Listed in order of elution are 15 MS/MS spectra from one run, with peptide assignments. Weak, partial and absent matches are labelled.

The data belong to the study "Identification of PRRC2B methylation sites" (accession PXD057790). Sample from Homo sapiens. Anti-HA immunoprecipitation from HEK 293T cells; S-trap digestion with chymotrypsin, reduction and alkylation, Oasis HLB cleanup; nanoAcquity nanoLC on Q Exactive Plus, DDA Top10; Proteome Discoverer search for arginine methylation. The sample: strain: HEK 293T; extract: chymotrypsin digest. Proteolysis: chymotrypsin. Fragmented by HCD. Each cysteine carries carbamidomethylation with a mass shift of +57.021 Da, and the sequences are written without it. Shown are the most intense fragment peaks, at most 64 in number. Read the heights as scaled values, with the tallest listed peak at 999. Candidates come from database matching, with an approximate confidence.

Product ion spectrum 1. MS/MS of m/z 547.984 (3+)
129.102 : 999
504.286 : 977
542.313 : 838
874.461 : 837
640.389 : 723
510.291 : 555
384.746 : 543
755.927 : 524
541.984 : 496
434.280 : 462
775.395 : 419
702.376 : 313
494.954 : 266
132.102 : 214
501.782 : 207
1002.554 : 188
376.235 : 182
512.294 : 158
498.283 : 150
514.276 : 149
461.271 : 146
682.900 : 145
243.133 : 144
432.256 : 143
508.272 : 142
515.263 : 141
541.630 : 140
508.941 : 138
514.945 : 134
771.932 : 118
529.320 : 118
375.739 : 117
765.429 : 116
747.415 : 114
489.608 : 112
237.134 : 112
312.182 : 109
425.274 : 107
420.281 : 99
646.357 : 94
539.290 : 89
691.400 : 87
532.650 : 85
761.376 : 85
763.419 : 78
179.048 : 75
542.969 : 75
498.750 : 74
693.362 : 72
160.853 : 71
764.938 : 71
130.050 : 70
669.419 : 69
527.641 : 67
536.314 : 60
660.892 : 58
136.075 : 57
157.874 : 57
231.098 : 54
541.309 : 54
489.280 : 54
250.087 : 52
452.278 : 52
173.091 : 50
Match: VGRAQKKVERQTEL (prob. 99%)
Modified residues: none; Bond coverage: 8 of 13; Observed mass: 1640.930 Da; Order not fixed by the main ion series: G2-Q5, R10-T12
Annotation:
129.102,a2
132.102,y1
231.098,int. TE
243.133,y2-H2O
312.182,b6-NH3(2+)
375.739,b7-H2O(2+)
376.235,b7-NH3(2+)
384.746,b7(2+)
425.274,b8-H2O(2+)
434.280,b8(2+)
501.782,y8(2+)
512.294,b5
541.984,p-H2O(3+)
542.313,p-NH3(3+)
640.389,b6
646.357,y5
691.400,b12(2+)
747.415,b13-NH3(2+)
755.927,b13(2+)
763.419,y13-NH3(2+)
771.932,y13(2+)
775.395,y6
874.461,y7
1002.554,y8

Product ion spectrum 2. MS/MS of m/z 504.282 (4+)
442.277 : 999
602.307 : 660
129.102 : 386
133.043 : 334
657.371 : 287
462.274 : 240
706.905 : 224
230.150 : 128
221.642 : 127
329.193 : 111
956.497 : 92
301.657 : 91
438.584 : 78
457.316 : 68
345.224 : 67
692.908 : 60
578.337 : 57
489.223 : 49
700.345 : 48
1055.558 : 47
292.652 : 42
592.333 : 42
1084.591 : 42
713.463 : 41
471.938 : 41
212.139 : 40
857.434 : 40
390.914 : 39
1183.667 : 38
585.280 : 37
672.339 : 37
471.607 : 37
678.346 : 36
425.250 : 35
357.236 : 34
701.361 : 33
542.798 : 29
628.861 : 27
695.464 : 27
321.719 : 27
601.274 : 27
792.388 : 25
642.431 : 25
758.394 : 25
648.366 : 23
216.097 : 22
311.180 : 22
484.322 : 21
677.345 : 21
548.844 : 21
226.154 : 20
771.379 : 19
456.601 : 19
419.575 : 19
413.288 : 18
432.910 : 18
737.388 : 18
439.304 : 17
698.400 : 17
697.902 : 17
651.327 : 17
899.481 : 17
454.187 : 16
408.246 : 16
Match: TKKVGKAPKSACGVCPGRL (prob. 98%)
Modified residues: only the fixed ones; Bond coverage: 10 of 18; Observed mass: 2013.099 Da; Order not fixed by the main ion series: T1-K2, K3-V4, G5-K6, P8-A11, G17-L19
Annotation:
133.043,imm(C(cam))
212.139,b2-H2O
221.642,y4(2+)
226.154,int. PK
230.150,b2
301.657,y5(2+)
311.180,int. PGR
321.719,b6(2+)
345.224,y3
357.236,b7(2+)
413.288,int. KKVG
419.575,b12(3+)
425.250,y4-NH3
438.584,b13(3+)
439.304,b4-H2O
442.277,y4
457.316,b4
471.607,b14(3+)
471.938,b14(3+) 13C
548.844,b11(2+)
585.280,y5-NH3
601.274,int. PKSACG
602.307,y5
628.861,b12(2+)
642.431,b6
648.366,b13-H2O(2+)
651.327,y12(2+)
657.371,b13(2+)
695.464,b7-H2O
697.902,b14-H2O(2+)
698.400,b14-NH3(2+)
706.905,b14(2+)
713.463,b7
758.394,y7

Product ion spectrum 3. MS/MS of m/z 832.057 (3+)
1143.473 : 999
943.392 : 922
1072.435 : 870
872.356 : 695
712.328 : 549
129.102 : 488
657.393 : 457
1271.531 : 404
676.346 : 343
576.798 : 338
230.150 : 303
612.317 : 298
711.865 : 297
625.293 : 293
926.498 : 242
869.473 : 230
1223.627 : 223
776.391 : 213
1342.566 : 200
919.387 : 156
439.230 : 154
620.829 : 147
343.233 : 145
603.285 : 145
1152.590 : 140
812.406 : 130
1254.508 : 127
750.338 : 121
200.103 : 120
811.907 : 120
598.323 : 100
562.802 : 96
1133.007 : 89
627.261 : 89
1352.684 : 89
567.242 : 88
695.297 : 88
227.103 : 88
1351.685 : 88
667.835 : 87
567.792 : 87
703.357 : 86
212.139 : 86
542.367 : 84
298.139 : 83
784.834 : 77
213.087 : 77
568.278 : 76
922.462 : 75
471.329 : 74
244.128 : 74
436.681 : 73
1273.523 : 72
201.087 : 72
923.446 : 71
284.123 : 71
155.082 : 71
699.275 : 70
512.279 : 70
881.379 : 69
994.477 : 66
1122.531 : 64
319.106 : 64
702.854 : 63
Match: TKIKADPDGPEAQAEACSGERTY (prob. 99%)
Modified residues: only the fixed ones; Bond coverage: 18 of 22; Observed mass: 2493.149 Da; Order not fixed by the main ion series: T1-K2, P7-D8, R21-Y23
Annotation:
155.082,int. GP
200.103,int. AQ
201.087,int. EA
212.139,b2-H2O
213.087,int. DP
227.103,int. PE
230.150,b2
284.123,int. ADP
298.139,int. PEA
319.106,int. ACS
343.233,b3
436.681,y7(2+)
439.230,y3
471.329,b4
512.279,b10(2+)
542.367,b5
567.242,int. PDGPEA
567.792,b11-H2O(2+)
568.278,y4
576.798,b11(2+)
612.317,b12(2+)
625.293,y5
627.261,y11-H2O(2+)
657.393,b6
667.835,b13-NH3(2+)
676.346,b13(2+)
695.297,y6-NH3
702.854,b14-H2O(2+)
703.357,b14-NH3(2+)
711.865,b14(2+)
712.328,y6
776.391,b15(2+)
784.834,y14(2+)
811.907,b16(2+)
812.406,b16(2+) 13C
869.473,b8
872.356,y7
919.387,y17(2+)
926.498,b9
943.392,y8
1072.435,y9
1133.007,y21(2+)
1143.473,y10
1152.590,b11
1223.627,b12
1254.508,y11-NH3
1271.531,y11
1342.566,y12
1351.685,b13
1352.684,b13 13C

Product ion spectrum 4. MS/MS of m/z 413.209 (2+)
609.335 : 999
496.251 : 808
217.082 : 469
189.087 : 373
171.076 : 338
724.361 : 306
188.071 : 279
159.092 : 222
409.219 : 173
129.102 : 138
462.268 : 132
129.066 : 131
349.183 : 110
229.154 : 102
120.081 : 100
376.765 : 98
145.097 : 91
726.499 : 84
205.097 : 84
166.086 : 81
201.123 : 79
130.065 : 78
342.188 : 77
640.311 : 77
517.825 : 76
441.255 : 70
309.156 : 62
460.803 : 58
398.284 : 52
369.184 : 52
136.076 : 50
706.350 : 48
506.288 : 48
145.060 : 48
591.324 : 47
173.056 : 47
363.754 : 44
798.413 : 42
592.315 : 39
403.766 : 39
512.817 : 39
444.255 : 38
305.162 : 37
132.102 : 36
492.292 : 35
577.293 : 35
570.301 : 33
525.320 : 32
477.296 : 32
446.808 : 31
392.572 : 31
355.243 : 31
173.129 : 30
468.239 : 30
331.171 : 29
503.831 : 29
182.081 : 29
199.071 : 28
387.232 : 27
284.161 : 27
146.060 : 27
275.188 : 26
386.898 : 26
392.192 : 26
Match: TDLSSRF (prob. 99%)
Modified residues: none; Bond coverage: 5 of 6; Observed mass: 824.403 Da; Order not fixed by the main ion series: S5-R6
Annotation:
120.081,imm(F)
166.086,y1
173.129,int. LS-CO
189.087,a2
199.071,b2-H2O
201.123,int. LS
217.082,b2
305.162,y2-NH3
331.171,int. SSR
392.192,y3-NH3
409.219,y3
444.255,int. LSSR
496.251,y4
591.324,y5-H2O
609.335,y5
706.350,y6-H2O
724.361,y6

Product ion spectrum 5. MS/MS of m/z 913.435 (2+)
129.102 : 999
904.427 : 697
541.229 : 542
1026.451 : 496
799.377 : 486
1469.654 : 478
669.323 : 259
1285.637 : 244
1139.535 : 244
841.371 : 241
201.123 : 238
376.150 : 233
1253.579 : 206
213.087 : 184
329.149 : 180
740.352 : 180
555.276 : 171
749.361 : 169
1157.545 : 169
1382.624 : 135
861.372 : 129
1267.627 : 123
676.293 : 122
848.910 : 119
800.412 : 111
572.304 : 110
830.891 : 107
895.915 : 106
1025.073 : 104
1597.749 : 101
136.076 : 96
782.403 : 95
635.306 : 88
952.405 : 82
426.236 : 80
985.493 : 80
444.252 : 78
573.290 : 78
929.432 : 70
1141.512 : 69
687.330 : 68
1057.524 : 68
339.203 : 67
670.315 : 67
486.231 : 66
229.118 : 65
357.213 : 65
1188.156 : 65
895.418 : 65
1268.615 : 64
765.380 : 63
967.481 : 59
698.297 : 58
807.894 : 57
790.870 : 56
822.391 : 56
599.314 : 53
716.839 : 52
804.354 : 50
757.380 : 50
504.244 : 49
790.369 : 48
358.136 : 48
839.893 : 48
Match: EVKSENLGQGDKPDYF (prob. 99%)
Modified residues: none; Bond coverage: 12 of 15; Observed mass: 1824.855 Da; Order not fixed by the main ion series: G8-Q9, G10-D11, P13-D14
Annotation:
136.076,imm(Y)
201.123,a2
213.087,int. PD
229.118,b2
329.149,y2
339.203,b3-H2O
357.213,b3
358.136,int. GQGD
376.150,int. PDY
426.236,b4-H2O
504.244,int. KPDY
541.229,y4
555.276,b5-H2O
573.290,b5
669.323,y5
687.330,b6
740.352,b14-H2O(2+)
749.361,b14(2+)
782.403,b7-H2O
790.369,y14-H2O(2+)
790.870,y14-NH3(2+)
799.377,y14(2+)
800.412,b7
830.891,b15(2+)
841.371,y7
848.910,y15(2+)
904.427,p-H2O(2+)
952.405,y8-NH3
967.481,b9-H2O
985.493,b9
1026.451,y9
1139.535,y10
1157.545,b11
1253.579,y11
1267.627,b12-H2O
1268.615,b12-NH3
1285.637,b12
1382.624,y12
1469.654,y13
1597.749,y14

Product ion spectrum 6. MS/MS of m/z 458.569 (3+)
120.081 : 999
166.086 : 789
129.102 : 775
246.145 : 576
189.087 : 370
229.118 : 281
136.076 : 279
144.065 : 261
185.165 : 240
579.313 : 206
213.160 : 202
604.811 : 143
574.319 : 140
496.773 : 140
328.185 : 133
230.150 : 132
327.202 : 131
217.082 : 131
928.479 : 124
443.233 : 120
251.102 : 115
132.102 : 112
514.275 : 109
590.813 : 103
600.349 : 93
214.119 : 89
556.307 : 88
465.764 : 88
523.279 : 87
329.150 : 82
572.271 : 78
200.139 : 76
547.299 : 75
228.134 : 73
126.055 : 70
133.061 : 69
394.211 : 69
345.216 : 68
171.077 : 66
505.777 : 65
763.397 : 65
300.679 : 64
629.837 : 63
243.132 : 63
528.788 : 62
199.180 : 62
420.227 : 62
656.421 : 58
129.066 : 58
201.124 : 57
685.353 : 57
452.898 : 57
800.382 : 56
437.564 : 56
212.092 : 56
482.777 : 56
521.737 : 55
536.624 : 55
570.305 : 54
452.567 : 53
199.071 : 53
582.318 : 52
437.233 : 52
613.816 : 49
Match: DTTKKDLKDYF (prob. 99%)
Modified residues: none; Bond coverage: 10 of 10; Observed mass: 1372.685 Da; Order not fixed by the main ion series: none
Annotation:
120.081,imm(F)
136.076,imm(Y)
166.086,y1
189.087,a2
199.071,b2-H2O
201.124,int. DL-CO
217.082,b2
229.118,int. DL
230.150,int. TK
329.150,y2
420.227,y10(3+)
452.567,p-H2O(3+)
452.898,p-NH3(3+)
465.764,b8(2+)
514.275,b9-H2O(2+)
523.279,b9(2+)
528.788,y8(2+)
556.307,b5-H2O
570.305,y9-H2O(2+)
572.271,y4
574.319,b5
579.313,y9(2+)
604.811,b10(2+)
629.837,y10(2+)
685.353,y5
800.382,y6
928.479,y7

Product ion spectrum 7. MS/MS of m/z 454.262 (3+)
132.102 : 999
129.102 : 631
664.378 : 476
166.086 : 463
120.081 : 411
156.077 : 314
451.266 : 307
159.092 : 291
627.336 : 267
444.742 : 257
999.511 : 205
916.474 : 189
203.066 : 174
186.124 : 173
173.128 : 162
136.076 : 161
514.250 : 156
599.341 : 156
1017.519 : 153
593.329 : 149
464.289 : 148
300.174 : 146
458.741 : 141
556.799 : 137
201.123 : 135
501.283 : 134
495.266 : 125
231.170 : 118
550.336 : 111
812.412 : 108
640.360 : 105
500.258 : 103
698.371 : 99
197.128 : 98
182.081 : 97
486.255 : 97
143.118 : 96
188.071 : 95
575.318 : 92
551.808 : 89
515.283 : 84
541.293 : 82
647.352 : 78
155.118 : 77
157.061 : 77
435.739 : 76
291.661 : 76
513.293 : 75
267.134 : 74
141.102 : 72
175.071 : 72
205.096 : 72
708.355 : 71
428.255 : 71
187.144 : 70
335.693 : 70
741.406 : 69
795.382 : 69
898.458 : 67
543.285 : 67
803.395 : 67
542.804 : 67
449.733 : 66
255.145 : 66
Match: KAASKDDSIITVL (prob. 90%)
Modified residues: none; Bond coverage: 5 of 12; Observed mass: 1359.764 Da; Order not fixed by the main ion series: K1-S8
Annotation:
132.102,y1
231.170,y2
449.733,b9-H2O(2+)
458.741,b9(2+)
515.283,b10(2+)
556.799,b11-H2O(2+)
803.395,b8
898.458,b9-H2O
916.474,b9

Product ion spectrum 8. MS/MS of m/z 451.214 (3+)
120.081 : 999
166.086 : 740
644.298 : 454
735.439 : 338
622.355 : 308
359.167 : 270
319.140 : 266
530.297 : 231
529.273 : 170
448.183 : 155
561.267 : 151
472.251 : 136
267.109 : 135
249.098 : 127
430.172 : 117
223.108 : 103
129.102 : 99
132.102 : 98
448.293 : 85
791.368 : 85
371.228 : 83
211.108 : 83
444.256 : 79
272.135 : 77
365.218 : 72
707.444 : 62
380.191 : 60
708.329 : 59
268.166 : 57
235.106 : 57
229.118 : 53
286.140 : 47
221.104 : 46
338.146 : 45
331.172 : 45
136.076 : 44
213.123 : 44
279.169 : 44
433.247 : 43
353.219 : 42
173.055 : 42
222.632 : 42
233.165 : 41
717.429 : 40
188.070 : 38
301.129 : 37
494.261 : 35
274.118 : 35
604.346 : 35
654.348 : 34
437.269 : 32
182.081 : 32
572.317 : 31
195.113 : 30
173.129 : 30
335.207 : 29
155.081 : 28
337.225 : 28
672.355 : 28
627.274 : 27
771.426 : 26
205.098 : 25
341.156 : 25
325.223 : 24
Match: RDSLGDFIEHY (prob. 99%)
Modified residues: none; Bond coverage: 9 of 10; Observed mass: 1350.620 Da; Order not fixed by the main ion series: R1-D2
Annotation:
120.081,imm(F)
136.076,imm(Y)
173.055,int. GD
182.081,y1
249.098,int. EH-H2O
267.109,int. EH
272.135,b2
286.140,int. LGD
301.129,y2-H2O
319.140,y2
331.172,a3
341.156,b3-H2O
359.167,b3
380.191,int. IEH
430.172,y3-H2O
444.256,a4
448.183,y3
472.251,b4
529.273,b5
561.267,y4
627.274,b6-NH3
644.298,b6
708.329,y5
791.368,b7
Probably co-isolated: KIEPPGLF, charge 2, m/z 450.76; its peaks: y1 166.086, y2 279.169, b3 371.228, y4 433.247, y5 530.297, b6 622.355, b7 735.439

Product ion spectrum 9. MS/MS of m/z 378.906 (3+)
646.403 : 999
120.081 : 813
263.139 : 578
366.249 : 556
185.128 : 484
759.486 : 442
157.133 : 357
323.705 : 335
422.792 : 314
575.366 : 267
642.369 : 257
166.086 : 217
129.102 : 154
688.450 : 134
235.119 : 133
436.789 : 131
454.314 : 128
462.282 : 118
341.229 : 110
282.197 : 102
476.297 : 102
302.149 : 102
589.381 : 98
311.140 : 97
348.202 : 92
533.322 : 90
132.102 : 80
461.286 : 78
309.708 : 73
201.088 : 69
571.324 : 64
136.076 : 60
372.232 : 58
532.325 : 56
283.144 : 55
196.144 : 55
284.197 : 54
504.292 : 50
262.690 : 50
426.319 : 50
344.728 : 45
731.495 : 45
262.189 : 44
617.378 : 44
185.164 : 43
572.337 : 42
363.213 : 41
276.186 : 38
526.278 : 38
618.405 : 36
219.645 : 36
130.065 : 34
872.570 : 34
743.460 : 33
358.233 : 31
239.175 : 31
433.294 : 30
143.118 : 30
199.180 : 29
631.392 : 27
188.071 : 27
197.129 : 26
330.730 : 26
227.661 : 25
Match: PHKVAIIIPF (prob. 55%) or LAVKPHIIPF (prob. 35%)
More than one sequence is compatible with the scan.
Observed mass: 1133.696 Da
Annotation, assuming the first:
120.081,imm(F)
157.133,int. AI-CO
166.086,y1
185.128,int. AI
235.119,b2
263.139,y2
284.197,int. VAI
323.705,b6(2+)
363.213,b3
436.789,b8(2+)
462.282,b4
533.322,b5
618.405,a6
646.403,b6
731.495,a7
759.486,b7
872.570,b8

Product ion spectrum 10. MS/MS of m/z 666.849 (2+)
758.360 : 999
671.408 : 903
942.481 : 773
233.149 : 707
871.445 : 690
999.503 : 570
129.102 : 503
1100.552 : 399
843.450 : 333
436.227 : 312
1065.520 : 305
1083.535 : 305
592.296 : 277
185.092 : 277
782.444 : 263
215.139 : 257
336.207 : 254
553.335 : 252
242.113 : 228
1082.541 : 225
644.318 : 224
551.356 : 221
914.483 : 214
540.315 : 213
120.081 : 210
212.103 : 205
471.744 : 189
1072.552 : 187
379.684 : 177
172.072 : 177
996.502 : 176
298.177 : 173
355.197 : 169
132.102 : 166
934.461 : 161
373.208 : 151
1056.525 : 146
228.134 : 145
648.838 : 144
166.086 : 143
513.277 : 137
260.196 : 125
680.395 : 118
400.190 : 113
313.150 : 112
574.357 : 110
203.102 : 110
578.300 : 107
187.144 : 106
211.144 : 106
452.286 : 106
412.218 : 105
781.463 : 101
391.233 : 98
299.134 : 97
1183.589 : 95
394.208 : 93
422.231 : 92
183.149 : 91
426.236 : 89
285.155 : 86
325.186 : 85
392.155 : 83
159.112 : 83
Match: RQDLMNIAGTTL (prob. 99%)
Modified residues: none; Bond coverage: 9 of 11; Observed mass: 1331.683 Da; Order not fixed by the main ion series: R1-D3
Annotation:
132.102,y1
185.092,int. TT-H2O
203.102,int. TT
215.139,y2-H2O
228.134,int. NI
233.149,y2
373.208,y4-H2O
379.684,b6(2+)
400.190,b3
436.227,b7(2+)
471.744,b8(2+)
513.277,b4
592.296,b11-H2O(2+)
644.318,b5
758.360,b6
843.450,a7
871.445,b7
914.483,a8
942.481,b8
999.503,b9
1072.552,a10
1082.541,b10-H2O
1100.552,b10
1183.589,b11-H2O

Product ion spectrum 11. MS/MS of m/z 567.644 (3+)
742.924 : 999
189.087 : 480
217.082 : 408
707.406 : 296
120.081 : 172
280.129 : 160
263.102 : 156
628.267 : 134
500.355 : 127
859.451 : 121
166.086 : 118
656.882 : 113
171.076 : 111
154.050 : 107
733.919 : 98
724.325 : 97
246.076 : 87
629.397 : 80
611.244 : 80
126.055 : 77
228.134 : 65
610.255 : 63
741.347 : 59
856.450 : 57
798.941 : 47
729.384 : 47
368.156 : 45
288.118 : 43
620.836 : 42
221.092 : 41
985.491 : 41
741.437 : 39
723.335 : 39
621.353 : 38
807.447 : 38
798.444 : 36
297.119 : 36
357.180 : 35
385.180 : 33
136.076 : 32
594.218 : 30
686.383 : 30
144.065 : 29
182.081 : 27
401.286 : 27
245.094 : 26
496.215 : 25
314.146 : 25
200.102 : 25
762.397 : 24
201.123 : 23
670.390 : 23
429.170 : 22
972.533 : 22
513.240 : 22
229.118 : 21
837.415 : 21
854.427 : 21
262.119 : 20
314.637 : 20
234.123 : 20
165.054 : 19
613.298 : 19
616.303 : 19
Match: SEATARLIDDEVRIL (prob. 99%)
Modified residues: none; Bond coverage: 10 of 14; Observed mass: 1699.910 Da; Order not fixed by the main ion series: A5-R6, R13-L15
Annotation:
189.087,a2
201.123,int. ID-CO
217.082,b2
229.118,int. ID
288.118,b3
401.286,y3
500.355,y4
616.303,b6
629.397,y5
656.882,y11(2+)
707.406,y12(2+)
729.384,b7
733.919,y13-H2O(2+)
742.924,y13(2+)
798.444,y14-H2O(2+)
798.941,y14-H2O(2+) 13C
807.447,y14(2+)
859.451,y7
972.533,y8
Probably co-isolated: QANAQDIINF, charge 2, m/z 567.28; its peaks: y1 166.086, b2 200.102, y2 280.129, b3 314.146, b4 385.180, b5 513.240, b6 628.267, b7 741.347

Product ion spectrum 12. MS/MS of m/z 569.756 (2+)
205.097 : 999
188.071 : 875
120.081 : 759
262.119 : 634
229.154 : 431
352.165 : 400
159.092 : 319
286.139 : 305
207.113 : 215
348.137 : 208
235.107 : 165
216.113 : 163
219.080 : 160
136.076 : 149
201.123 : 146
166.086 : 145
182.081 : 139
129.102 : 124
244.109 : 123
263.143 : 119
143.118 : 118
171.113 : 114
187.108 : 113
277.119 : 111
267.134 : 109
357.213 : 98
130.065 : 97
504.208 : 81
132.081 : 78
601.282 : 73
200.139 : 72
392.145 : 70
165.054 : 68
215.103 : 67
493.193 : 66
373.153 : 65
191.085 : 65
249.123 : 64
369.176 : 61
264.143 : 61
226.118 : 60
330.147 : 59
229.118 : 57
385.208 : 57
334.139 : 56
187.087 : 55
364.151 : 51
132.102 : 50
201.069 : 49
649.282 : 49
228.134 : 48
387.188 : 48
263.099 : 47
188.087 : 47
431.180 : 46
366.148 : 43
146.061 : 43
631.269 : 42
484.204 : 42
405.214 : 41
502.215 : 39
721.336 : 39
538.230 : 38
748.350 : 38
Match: VADVTDFEGW (prob. 99%)
Modified residues: none; Bond coverage: 7 of 9; Observed mass: 1137.497 Da; Order not fixed by the main ion series: V1-A2, T5-D6
Annotation:
120.081,imm(F)
143.118,a2
159.092,imm(W)
171.113,b2
187.087,y1-H2O
205.097,y1
244.109,y2-H2O
262.119,y2
286.139,b3
334.139,int. FEG
357.213,a4
364.151,int. TDF
373.153,y3-H2O
385.208,b4
387.188,int. ADVT
392.145,int. DFE
431.180,int. DVTD
493.193,int. TDFE
538.230,y4
601.282,b6
748.350,b7

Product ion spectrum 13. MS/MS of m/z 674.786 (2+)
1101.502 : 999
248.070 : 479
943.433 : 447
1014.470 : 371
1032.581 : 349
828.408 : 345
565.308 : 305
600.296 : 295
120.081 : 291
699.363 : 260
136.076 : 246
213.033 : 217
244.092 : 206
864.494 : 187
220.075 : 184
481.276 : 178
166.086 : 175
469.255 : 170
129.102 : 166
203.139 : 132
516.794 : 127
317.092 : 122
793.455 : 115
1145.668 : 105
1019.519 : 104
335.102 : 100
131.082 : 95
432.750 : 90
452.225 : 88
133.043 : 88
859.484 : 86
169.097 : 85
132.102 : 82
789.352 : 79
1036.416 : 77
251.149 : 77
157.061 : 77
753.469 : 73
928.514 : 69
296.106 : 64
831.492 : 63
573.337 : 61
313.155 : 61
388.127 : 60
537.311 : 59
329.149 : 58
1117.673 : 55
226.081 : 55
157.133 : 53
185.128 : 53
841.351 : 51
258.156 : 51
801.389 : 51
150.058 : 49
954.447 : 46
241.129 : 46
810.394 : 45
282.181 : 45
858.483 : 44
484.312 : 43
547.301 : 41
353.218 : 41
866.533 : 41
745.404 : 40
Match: SCSADEVMRFF (prob. 99%)
Modified residues: only the fixed ones; Bond coverage: 9 of 10; Observed mass: 1347.557 Da; Order not fixed by the main ion series: S1-C2
Annotation:
120.081,imm(F)
133.043,imm(C(cam))
166.086,y1
220.075,a2
248.070,b2
313.155,y2
317.092,b3-H2O
335.102,b3
388.127,b4-H2O
452.225,y3-NH3
469.255,y3
600.296,y4
699.363,y5
810.394,y6-H2O
828.408,y6
943.433,y7
1014.470,y8
1036.416,b9
1101.502,y9

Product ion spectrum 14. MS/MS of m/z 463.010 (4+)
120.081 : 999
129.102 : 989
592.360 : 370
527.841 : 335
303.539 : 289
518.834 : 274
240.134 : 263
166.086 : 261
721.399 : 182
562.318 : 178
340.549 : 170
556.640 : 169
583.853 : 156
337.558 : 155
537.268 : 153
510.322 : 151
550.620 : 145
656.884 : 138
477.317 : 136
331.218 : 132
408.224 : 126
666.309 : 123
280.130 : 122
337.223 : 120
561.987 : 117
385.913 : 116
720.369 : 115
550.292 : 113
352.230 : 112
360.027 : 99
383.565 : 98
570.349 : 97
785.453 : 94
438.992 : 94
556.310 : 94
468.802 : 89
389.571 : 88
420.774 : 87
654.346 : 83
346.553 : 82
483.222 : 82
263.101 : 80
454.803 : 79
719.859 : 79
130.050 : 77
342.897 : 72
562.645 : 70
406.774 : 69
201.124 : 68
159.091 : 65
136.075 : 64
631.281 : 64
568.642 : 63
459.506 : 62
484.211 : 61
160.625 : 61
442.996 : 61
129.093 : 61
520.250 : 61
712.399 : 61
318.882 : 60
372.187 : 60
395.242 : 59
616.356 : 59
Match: KKEKARVITEEEKNF (prob. 99%)
Modified residues: none; Bond coverage: 9 of 14; Observed mass: 1848.011 Da; Order not fixed by the main ion series: E3-V7
Annotation:
120.081,imm(F)
129.102,b2(2+)
166.086,y1
263.101,y2-NH3
280.130,y2
352.230,b9(3+)
372.187,int. EKN
395.242,b10(3+)
408.224,y3
420.774,b7(2+)
468.802,b8-NH3(2+)
477.317,b8(2+)
518.834,b9-H2O(2+)
527.841,b9(2+)
537.268,y4
561.987,b14(3+)
562.318,b14(3+) 13C
583.853,b10-NH3(2+)
592.360,b10(2+)
656.884,b11(2+)
666.309,y5
712.399,b12-H2O(2+)
721.399,b12(2+)
785.453,b13(2+)

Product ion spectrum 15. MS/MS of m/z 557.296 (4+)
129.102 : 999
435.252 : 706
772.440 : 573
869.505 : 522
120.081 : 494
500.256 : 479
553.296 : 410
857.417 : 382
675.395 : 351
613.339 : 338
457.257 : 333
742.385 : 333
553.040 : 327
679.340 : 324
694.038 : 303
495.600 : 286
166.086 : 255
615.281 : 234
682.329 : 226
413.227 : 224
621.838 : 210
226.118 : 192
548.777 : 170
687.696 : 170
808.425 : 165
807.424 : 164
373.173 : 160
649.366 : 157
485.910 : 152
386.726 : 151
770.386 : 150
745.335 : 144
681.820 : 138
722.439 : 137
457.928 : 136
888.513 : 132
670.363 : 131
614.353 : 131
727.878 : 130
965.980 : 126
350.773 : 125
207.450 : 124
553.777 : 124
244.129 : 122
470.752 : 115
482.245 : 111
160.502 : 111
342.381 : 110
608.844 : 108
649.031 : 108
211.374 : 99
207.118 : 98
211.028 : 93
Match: RQQSIEDKEDKPPPRQKF (prob. 99%)
Modified residues: none; Bond coverage: 10 of 17; Observed mass: 2225.155 Da; Order not fixed by the main ion series: R1-Q3, K8-D10, P14-K17
Annotation:
120.081,imm(F)
166.086,y1
207.118,b3(2+)
244.129,int. DK
373.173,int. EDK
386.726,y6(2+)
413.227,b3
435.252,y7(2+)
457.257,y11(3+)
482.245,b4-H2O
495.600,y12(3+)
500.256,b4
548.777,b9-H2O(2+)
553.040,p-NH3(4+)
553.296,p-NH3(4+) 13C
613.339,b5
615.281,b10(2+)
675.395,y5
679.340,b11(2+)
687.696,b17(3+)
727.878,b12(2+)
742.385,b6
772.440,y6
807.424,y13(2+)
857.417,b7
869.505,y7